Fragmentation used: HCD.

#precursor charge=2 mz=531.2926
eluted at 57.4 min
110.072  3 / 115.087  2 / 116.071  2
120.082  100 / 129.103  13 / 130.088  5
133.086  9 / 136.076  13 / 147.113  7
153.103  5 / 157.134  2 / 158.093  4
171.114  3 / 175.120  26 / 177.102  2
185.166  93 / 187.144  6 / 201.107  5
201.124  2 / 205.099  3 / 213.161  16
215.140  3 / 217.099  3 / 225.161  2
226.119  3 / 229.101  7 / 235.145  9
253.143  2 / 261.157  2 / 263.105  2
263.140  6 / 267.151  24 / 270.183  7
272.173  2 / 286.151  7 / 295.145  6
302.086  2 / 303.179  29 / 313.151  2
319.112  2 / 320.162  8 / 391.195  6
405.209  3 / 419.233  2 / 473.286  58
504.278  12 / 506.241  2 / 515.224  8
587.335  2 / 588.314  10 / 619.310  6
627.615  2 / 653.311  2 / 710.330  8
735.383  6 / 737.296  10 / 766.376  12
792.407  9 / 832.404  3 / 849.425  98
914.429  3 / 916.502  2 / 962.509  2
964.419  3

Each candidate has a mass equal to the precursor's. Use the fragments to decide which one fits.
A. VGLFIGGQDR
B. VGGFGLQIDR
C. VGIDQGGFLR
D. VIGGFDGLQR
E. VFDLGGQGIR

VIGGFDGLQR, choice D.

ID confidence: secure, 99%
What each peak is: 175.120 [y1] | 303.179 [y2] | 473.286 [y4] | 588.314 [y5] | 735.383 [y6] | 792.407 [y7] | 849.425 [y8] | 962.509 [y9] | 213.161 [b2] | 270.183 [b3] | 158.093 [y1-NH3] | 286.151 [y2-NH3] | 832.404 [y8-NH3] | 185.166 [a2] | 171.114 [int(IG)] | 177.102 [int(GF-CO)] | 205.099 [int(GF)] | 263.105 [int(FD)] | 120.082 [imm F]